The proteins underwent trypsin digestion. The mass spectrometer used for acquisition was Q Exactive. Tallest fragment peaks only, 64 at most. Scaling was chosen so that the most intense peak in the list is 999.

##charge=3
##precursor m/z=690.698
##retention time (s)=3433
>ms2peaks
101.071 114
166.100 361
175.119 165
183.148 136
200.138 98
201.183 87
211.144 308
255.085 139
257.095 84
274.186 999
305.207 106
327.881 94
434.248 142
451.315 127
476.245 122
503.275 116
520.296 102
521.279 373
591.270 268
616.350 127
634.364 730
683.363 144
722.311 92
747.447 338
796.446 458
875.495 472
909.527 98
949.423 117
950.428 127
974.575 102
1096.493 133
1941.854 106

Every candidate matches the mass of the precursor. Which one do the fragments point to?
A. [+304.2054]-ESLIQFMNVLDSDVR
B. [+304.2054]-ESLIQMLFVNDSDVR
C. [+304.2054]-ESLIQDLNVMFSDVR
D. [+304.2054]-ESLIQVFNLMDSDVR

Answer D: [+304.2054]-ESLIQVFNLMDSDVR. For the b and y ions, the match counts are 8 for A, 8 for B, 7 for C and 12 for D.

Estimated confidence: 99%
Peak labels: 101.071 Imm-Q, 175.119 y1, 274.186 y2, 434.248 b1, 476.245 y4, 503.275 b2-H2O, 521.279 b2, 591.270 y5, 616.350 b3-H2O, 634.364 b3, 722.311 y6, 747.447 b4, 875.495 b5, 949.423 y8, 950.428 y8 M+1, 974.575 b6, 1096.493 y9